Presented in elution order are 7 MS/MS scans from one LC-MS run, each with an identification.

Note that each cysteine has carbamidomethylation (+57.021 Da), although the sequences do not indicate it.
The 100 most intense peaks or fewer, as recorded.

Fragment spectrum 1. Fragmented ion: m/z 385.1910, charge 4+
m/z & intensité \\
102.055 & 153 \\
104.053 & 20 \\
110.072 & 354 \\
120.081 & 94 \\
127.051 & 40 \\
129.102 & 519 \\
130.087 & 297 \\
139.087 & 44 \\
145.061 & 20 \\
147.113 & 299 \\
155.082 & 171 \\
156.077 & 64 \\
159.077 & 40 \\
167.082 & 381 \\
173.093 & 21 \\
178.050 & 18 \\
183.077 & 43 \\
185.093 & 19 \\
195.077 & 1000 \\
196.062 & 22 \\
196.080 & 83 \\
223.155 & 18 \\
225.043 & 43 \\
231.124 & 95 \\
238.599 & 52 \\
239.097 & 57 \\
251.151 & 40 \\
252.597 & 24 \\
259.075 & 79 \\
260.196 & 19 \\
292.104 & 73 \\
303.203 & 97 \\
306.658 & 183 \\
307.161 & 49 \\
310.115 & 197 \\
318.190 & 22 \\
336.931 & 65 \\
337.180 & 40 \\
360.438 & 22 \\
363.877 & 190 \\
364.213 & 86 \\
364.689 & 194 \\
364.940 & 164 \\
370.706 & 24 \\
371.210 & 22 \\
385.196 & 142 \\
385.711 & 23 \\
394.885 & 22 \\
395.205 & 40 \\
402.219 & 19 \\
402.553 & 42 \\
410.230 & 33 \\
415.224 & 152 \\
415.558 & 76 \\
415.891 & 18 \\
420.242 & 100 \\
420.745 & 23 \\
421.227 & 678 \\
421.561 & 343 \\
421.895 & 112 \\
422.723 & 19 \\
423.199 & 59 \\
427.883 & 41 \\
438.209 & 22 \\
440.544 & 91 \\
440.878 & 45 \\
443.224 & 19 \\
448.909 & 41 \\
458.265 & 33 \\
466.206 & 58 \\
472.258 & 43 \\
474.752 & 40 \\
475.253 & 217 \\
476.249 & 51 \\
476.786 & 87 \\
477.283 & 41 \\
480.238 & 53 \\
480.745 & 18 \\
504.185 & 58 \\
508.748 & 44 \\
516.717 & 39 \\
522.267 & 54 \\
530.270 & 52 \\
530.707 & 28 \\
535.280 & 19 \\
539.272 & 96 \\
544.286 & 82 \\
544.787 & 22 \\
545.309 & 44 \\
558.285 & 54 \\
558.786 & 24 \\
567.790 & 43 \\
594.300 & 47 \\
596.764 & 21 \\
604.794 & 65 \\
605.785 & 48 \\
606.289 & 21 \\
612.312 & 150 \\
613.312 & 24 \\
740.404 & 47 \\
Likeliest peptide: EM[Oxidation]GDHLVKHGDGVK (confidence 0.99)
Modifications: oxidation on M2; Source protein: 4-hydroxyphenylpyruvate dioxygenase (HPD, P32754); Precursor neutral mass: 1536.735 Da
Fragment ions: a1 = 102.055 | Imm-M = 104.053 | Imm-H = 110.072 | y1-H2O = 129.102 | y1-NH3 = 130.087 | y1 = 147.113 | b2-H2O = 259.075 | y3 = 303.203 | y6^2 = 306.658 | y6^2 iso1 = 307.161 | internal GDH = 310.115 | y9^3 = 318.190 | y10^3 = 363.877 | y10^3 iso1 = 364.213 | y7^2 = 370.706 | y7^2 iso1 = 371.210 | y11^3 = 402.219 | y8^2 = 420.242 | y8^2 iso1 = 420.745 | y12^3 = 421.227 | y12^3 iso1 = 421.561 | y12^3 iso2 = 421.895 | internal GDHL = 423.199 | internal KHGD = 438.209 | y5 = 475.253 | y9^2 = 476.786 | y9^2 iso1 = 477.283 | y10^2 = 545.309 | y6-H2O = 594.300 | y6 = 612.312 | y6 iso1 = 613.312 | y7 = 740.404

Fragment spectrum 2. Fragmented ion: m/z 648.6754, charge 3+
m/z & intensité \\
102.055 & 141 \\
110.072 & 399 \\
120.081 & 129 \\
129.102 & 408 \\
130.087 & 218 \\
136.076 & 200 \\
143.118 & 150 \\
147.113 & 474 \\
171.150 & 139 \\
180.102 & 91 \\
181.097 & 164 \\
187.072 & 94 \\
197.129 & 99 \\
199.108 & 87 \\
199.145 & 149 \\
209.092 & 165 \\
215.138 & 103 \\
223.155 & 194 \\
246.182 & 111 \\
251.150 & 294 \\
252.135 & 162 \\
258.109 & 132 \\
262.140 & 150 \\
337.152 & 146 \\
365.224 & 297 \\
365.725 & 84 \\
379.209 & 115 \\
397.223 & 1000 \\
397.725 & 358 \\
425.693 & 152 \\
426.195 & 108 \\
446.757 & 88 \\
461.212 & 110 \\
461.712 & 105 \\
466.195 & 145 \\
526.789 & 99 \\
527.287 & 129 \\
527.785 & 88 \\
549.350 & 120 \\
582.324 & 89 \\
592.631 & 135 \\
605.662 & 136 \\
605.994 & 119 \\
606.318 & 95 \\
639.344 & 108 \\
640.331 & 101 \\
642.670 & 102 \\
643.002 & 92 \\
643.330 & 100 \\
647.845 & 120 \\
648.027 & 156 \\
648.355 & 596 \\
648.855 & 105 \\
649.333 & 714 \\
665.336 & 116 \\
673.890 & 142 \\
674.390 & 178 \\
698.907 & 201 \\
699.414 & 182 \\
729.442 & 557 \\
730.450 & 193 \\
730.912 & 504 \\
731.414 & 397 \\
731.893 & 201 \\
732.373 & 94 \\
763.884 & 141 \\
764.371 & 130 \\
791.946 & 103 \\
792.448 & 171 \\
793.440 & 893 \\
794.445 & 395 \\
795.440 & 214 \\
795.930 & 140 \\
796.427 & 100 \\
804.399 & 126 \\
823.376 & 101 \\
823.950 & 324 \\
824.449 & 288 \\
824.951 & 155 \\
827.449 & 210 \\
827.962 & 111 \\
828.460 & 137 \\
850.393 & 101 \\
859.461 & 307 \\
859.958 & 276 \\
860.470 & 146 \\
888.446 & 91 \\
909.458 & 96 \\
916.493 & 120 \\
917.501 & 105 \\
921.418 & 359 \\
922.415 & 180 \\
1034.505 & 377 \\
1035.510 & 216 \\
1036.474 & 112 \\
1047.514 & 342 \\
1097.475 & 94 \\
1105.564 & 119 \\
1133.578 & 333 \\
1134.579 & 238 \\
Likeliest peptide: EPAGENGGRALVPM[Oxidation]FVRK (confidence 0.99)
Modifications: oxidation on M14; Source protein: NADPH--cytochrome P450 reductase (POR, P16435); Precursor neutral mass: 1943.004 Da
Fragment ions: a1 = 102.055 | Imm-F = 120.081 | y1-H2O = 129.102 | y1-NH3 = 130.087 | y1 = 147.113 | internal GE = 187.072 | internal VP = 197.129 | a2 = 199.108 | b2-H2O = 209.092 | internal AGE = 258.109 | b4-H2O = 337.152 | y6-CH4SO^2 = 365.224 | y6-CH4SO^2 iso1 = 365.725 | y6^2 = 397.223 | y6^2 iso1 = 397.725 | b9-H2O^2 = 425.693 | b9-H2O^2 iso1 = 426.195 | y7^2 = 446.757 | b10-H2O^2 = 461.212 | b10-H2O^2 iso1 = 461.712 | b5-H2O = 466.195 | y4 = 549.350 | y17^3 = 605.662 | y17^3 iso1 = 605.994 | precursor-H2O^3 = 642.670 | precursor-H2O^3 iso1 = 643.002 | y12^2 = 673.890 | y12^2 iso1 = 674.390 | y6-CH4SO = 729.442 | y6-CH4SO iso1 = 730.450 | y13^2 = 730.912 | y13^2 iso1 = 731.414 | y15-CH4SO^2 = 791.946 | y15-CH4SO^2 iso1 = 792.448 | y6 = 793.440 | y6 iso1 = 794.445 | y15^2 = 823.950 | y15^2 iso1 = 824.449 | y15^2 iso2 = 824.951 | y16^2 = 859.461 | y16^2 iso1 = 859.958 | b10-H2O = 921.418 | b10-H2O iso1 = 922.415 | b11-H2O = 1034.505 | b11-H2O iso1 = 1035.510 | b12-H2O = 1133.578 | b12-H2O iso1 = 1134.579

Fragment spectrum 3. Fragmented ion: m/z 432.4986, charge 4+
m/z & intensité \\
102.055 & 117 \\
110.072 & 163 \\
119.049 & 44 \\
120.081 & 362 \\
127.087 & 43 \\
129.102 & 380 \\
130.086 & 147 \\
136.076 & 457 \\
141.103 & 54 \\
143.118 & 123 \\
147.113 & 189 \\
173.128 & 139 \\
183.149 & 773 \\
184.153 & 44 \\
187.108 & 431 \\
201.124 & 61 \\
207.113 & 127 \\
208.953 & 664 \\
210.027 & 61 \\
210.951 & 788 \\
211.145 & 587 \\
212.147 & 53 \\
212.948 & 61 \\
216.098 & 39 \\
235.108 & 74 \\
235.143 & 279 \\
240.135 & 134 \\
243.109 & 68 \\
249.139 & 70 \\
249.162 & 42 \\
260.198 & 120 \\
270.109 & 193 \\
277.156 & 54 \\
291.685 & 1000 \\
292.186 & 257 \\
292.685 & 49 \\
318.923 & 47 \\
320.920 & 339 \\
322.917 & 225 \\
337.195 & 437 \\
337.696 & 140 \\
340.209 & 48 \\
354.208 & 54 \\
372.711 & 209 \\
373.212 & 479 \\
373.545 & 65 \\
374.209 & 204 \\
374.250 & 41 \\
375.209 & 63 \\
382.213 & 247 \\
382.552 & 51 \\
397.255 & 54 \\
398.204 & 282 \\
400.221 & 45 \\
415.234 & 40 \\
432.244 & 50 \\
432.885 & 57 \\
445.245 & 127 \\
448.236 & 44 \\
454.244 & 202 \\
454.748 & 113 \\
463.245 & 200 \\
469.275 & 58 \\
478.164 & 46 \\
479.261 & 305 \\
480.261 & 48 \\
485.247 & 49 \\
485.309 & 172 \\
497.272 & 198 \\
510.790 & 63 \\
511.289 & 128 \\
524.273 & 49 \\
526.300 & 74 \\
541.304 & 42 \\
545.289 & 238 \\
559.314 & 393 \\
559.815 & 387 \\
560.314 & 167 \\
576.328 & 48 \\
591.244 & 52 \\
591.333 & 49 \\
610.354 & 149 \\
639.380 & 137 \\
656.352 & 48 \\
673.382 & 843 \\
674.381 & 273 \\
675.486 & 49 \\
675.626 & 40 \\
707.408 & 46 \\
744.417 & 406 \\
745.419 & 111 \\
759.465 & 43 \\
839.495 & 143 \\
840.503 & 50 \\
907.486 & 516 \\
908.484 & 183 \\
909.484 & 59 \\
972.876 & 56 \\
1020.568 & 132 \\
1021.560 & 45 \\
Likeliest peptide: PGDKVIPLYAPLCRK (confidence 0.99)
Modifications: only the fixed ones; Source protein: All-trans-retinol dehydrogenase [NAD(+)] ADH4 (ADH4, P08319); Precursor neutral mass: 1725.965 Da
Fragment ions: a2 = 127.087 | y1-H2O = 129.102 | y1-NH3 = 130.086 | Imm-Y = 136.076 | y1 = 147.113 | b5-H2O^2 = 240.135 | b5^2 = 249.139 | b3 = 270.109 | y5^2 = 337.195 | y5^2 iso1 = 337.696 | b7^2 = 354.208 | y6^2 = 372.711 | y9^3 = 373.212 | y9^3 iso1 = 373.545 | internal PLY = 374.209 | internal PLY iso1 = 375.209 | b4 = 398.204 | internal GDKV = 400.221 | internal PLYA = 445.245 | y7^2 = 454.244 | y7^2 iso1 = 454.748 | y3 = 463.245 | a5 = 469.275 | b5-H2O = 479.261 | b5-H2O iso1 = 480.261 | b5 = 497.272 | y8^2 = 510.790 | y9^2 = 559.314 | y9^2 iso1 = 559.815 | y9^2 iso2 = 560.314 | y4 = 576.328 | b6 = 610.354 | y5-NH3 = 656.352 | y5 = 673.382 | y5 iso1 = 674.381 | b7 = 707.408 | y6 = 744.417 | y6 iso1 = 745.419 | y7 = 907.486 | y7 iso1 = 908.484 | y7 iso2 = 909.484 | y8 = 1020.568

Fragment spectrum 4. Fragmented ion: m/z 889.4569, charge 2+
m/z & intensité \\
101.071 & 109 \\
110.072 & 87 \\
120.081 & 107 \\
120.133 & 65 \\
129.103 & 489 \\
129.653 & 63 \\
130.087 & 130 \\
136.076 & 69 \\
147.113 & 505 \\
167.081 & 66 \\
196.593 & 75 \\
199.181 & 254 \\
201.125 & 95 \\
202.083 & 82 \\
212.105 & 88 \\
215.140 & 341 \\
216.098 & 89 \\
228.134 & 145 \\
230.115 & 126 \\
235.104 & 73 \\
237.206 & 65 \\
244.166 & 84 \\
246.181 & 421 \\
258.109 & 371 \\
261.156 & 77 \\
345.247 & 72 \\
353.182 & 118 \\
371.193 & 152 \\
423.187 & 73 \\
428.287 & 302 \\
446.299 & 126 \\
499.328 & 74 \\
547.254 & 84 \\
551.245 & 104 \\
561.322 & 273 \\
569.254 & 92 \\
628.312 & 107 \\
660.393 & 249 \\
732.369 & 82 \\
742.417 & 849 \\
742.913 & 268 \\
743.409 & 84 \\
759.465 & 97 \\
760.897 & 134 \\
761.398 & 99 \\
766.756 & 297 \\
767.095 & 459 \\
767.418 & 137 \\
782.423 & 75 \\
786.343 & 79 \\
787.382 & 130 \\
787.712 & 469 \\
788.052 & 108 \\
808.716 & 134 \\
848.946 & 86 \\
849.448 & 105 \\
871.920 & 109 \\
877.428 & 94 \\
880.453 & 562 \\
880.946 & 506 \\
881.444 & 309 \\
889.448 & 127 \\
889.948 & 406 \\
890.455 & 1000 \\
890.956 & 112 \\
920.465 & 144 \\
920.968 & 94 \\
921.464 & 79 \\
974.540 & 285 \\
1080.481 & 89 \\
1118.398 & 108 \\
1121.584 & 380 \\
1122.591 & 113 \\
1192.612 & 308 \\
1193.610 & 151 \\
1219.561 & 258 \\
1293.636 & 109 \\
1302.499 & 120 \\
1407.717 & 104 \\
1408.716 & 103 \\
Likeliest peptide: QELNTAM[Oxidation]SQVVDTVVK (confidence 0.99)
Modifications: oxidation on M7; Source protein: Prospero homeobox protein 1 (PROX1, Q92786); Precursor neutral mass: 1776.899 Da
Fragment ions: a1 = 101.071 | y1-H2O = 129.103 | y1-NH3 = 130.087 | y1 = 147.113 | internal TV = 201.125 | internal NT = 216.098 | internal LN = 228.134 | a2 = 230.115 | y2 = 246.181 | b2 = 258.109 | y3 = 345.247 | b3-H2O = 353.182 | b3 = 371.193 | y4-H2O = 428.287 | y4 = 446.299 | y5 = 561.322 | b5-NH3 = 569.254 | y6 = 660.393 | y7 = 759.465 | y14^2 = 760.897 | y14^2 iso1 = 761.398 | b7-H2O = 786.343 | precursor-H2O^2 = 880.453 | precursor^2 = 889.448 | y9 = 974.540 | y10 = 1121.584 | y10 iso1 = 1122.591 | y11 = 1192.612 | y11 iso1 = 1193.610 | y13 = 1407.717 | y13 iso1 = 1408.716

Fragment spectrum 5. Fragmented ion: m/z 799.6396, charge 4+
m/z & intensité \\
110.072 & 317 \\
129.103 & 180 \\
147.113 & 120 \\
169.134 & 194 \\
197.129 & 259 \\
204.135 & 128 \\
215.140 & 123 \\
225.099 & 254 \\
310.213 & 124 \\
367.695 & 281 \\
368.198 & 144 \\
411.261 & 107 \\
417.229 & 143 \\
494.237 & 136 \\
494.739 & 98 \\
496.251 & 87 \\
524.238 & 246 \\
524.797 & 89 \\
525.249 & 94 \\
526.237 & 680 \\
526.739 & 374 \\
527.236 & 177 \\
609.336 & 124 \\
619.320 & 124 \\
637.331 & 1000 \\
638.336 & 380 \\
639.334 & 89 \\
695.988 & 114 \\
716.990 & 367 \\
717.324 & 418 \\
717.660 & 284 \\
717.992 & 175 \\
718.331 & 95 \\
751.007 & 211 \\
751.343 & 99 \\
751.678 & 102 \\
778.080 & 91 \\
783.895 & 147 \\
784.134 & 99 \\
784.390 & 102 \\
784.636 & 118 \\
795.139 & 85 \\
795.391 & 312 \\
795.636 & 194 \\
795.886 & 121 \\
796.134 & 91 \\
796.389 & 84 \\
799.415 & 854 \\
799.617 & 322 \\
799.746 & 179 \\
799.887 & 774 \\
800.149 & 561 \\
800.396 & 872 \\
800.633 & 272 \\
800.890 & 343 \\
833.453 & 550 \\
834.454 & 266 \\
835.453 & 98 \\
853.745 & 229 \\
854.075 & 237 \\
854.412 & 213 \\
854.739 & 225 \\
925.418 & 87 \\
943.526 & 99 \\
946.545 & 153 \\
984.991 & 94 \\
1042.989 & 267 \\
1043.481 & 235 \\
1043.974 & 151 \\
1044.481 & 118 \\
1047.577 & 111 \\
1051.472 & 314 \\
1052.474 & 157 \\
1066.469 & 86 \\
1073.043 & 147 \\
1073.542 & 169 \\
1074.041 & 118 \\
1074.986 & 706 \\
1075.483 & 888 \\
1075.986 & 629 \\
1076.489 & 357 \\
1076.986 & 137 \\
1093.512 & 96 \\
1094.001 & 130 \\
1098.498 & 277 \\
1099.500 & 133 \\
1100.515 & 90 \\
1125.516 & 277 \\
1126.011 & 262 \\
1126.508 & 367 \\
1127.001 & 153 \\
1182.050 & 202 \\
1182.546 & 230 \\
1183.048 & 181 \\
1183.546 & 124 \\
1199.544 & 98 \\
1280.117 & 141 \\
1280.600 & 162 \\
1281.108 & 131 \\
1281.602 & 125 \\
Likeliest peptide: HSEGLLPVITPMAGNQRVEDPARSCM[Oxidation]EGK (confidence 0.90)
Modifications: oxidation on M26; Source protein: Sodium-coupled neutral amino acid transporter 3 (SLC38A3, Q99624); Precursor neutral mass: 3194.529 Da
Fragment ions: Imm-H = 110.072 | y1-H2O = 129.103 | y1 = 147.113 | internal PV-CO = 169.134 | internal PV = 197.129 | y2 = 204.135 | internal IT = 215.140 | b2 = 225.099 | internal LPV = 310.213 | b7^2 = 367.695 | b7^2 iso1 = 368.198 | internal PVIT = 411.261 | b8^2 = 417.229 | y9-CH4SO^2 = 494.237 | y9-CH4SO^2 iso1 = 494.739 | y9^2 = 526.237 | y9^2 iso1 = 526.739 | y9^2 iso2 = 527.236 | a6 = 609.336 | b6-H2O = 619.320 | b6 = 637.331 | b6 iso1 = 638.336 | b6 iso2 = 639.334 | y19^3 = 716.990 | y19^3 iso1 = 717.324 | y19^3 iso2 = 717.660 | y19^3 iso3 = 717.992 | precursor-H2O^4 = 795.139 | precursor-NH3^4 = 795.391 | precursor-NH3^4 iso1 = 795.636 | precursor-NH3^4 iso2 = 795.886 | precursor-NH3^4 iso3 = 796.134 | b8 = 833.453 | b8 iso1 = 834.454 | b8 iso2 = 835.453 | y23^3 = 853.745 | y23^3 iso1 = 854.075 | y23^3 iso2 = 854.412 | y23^3 iso3 = 854.739 | y16^2 = 925.418 | b9 = 946.545 | y19-CH4SO^2 = 1042.989 | y19-CH4SO^2 iso1 = 1043.481 | y19-CH4SO^2 iso2 = 1043.974 | y19-CH4SO^2 iso3 = 1044.481 | b10 = 1047.577 | y9 = 1051.472 | y9 iso1 = 1052.474 | y19-NH3^2 = 1066.469 | b20^2 = 1073.043 | b20^2 iso1 = 1073.542 | b20^2 iso2 = 1074.041 | y19^2 = 1074.986 | y19^2 iso1 = 1075.483 | y19^2 iso2 = 1075.986 | y19^2 iso3 = 1076.489 | y20-CH4SO^2 = 1093.512 | y20^2 = 1125.516 | y20^2 iso1 = 1126.011 | y20^2 iso2 = 1126.508 | y20^2 iso3 = 1127.001 | y21^2 = 1182.050 | y21^2 iso1 = 1182.546 | y21^2 iso2 = 1183.048 | y21^2 iso3 = 1183.546 | y23^2 = 1280.117

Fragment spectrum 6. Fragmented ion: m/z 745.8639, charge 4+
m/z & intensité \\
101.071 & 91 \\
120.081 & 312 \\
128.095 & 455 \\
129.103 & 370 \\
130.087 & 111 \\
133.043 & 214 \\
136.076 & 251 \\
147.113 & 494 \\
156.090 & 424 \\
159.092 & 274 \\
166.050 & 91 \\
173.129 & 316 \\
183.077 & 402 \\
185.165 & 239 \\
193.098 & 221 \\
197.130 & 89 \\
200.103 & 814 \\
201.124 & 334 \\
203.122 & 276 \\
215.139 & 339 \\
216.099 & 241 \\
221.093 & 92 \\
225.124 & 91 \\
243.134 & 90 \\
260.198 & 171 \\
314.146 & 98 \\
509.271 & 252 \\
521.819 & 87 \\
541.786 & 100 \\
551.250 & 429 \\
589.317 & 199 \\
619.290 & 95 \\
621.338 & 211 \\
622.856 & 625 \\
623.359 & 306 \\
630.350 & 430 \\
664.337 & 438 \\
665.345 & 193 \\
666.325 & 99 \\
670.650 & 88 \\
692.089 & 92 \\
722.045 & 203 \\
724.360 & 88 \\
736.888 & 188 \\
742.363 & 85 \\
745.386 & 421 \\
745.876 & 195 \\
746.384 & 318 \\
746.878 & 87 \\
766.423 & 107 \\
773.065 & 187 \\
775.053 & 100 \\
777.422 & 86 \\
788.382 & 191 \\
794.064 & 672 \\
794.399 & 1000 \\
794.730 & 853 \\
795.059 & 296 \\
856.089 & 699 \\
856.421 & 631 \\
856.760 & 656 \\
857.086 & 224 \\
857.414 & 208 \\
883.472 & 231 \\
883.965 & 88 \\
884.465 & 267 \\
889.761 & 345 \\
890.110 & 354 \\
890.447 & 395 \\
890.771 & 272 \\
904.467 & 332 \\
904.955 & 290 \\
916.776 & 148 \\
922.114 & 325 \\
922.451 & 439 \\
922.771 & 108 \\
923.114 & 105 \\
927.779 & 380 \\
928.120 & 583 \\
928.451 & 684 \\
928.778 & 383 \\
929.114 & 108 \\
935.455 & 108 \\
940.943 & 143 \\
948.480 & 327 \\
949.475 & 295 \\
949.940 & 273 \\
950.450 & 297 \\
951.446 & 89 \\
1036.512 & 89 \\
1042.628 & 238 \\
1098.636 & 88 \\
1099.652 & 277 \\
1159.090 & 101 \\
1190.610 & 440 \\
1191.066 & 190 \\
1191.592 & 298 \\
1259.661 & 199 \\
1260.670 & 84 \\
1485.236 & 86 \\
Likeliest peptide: AQNTWGCGNSLRTALINSTGEEVAM[Oxidation]RK (confidence 0.90)
Modifications: oxidation on M25; Source protein: Prelamin-A/C (LMNA, P02545); Precursor neutral mass: 2979.426 Da
Fragment ions: Imm-Q = 101.071 | y1-H2O = 129.103 | y1-NH3 = 130.087 | Imm-C(cam) = 133.043 | y1 = 147.113 | Imm-W = 159.092 | b2-NH3 = 183.077 | b2 = 200.103 | b3 = 314.146 | y11^2 = 619.290 | y21^3 = 775.053 | y22^3 = 794.064 | y22^3 iso1 = 794.399 | y22^3 iso2 = 794.730 | y22^3 iso3 = 795.059 | y23^3 = 856.089 | y23^3 iso1 = 856.421 | y23^3 iso2 = 856.760 | y24^3 = 889.761 | y25^3 = 927.779 | y25^3 iso1 = 928.120 | y25^3 iso2 = 928.451 | y25^3 iso3 = 928.778 | y8 = 935.455 | y9 = 1036.512 | y22^2 = 1190.610

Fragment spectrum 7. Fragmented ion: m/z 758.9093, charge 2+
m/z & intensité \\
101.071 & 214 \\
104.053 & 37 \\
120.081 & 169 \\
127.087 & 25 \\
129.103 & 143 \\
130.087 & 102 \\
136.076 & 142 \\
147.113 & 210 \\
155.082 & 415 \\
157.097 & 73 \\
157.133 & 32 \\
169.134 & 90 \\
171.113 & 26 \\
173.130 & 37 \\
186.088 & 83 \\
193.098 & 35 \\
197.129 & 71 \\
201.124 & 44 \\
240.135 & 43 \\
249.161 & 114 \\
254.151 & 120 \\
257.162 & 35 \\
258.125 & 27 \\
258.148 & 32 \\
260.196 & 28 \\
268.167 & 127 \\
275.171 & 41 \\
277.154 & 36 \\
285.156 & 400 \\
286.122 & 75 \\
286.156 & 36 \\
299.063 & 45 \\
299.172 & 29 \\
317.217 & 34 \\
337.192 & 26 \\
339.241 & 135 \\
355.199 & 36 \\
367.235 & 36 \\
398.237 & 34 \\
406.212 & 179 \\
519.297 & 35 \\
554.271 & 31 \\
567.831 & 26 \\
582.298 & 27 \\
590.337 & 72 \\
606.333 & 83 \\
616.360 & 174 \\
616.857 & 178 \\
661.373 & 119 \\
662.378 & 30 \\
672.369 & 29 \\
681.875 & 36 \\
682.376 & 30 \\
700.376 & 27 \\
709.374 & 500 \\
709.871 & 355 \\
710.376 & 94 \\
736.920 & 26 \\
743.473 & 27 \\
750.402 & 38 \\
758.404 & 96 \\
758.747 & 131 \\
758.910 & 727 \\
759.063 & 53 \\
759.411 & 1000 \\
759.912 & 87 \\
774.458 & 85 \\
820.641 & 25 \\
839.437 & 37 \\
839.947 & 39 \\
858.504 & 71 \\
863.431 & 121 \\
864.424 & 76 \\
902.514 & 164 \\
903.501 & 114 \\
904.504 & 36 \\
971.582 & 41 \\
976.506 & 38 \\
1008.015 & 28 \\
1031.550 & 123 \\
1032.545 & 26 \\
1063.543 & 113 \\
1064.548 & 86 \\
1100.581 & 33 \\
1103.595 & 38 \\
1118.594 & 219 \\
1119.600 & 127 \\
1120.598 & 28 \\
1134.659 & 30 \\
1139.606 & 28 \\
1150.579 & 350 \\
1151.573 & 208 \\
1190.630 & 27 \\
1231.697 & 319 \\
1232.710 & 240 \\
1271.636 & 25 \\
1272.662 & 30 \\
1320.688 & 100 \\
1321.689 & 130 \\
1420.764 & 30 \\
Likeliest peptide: VGQLSEGAIAAIMQK picked at isotope +1 (confidence 0.90)
Modifications: none; Source protein: Replication protein A 70 kDa DNA-binding subunit (RPA1, P27694); Precursor neutral mass: 1515.804 Da (M+1 peak)
Fragment ions: Imm-Q = 101.071 | Imm-M = 104.053 | a2 = 129.103 | y1-NH3 = 130.087 | y1 = 147.113 | b2 = 157.097 | a3 = 257.162 | y2-NH3 = 258.148 | y2 = 275.171 | b3 = 285.156 | b3 iso1 = 286.156 | internal GQL = 299.172 | b4 = 398.237 | y3 = 406.212 | y4 = 519.297 | y5 = 590.337 | y6 = 661.373 | y6 iso1 = 662.378 | y14-NH3^2 = 700.376 | y7 = 774.458 | y9 = 902.514 | y10 = 1031.550 | y10 iso1 = 1032.545 | y11-H2O = 1100.581 | y11 = 1118.594 | y11 iso1 = 1119.600 | y11 iso2 = 1120.598

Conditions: Sampled organism(s): Homo sapiens. The digest was prepared with trypsin. The fragmentation method was HCD.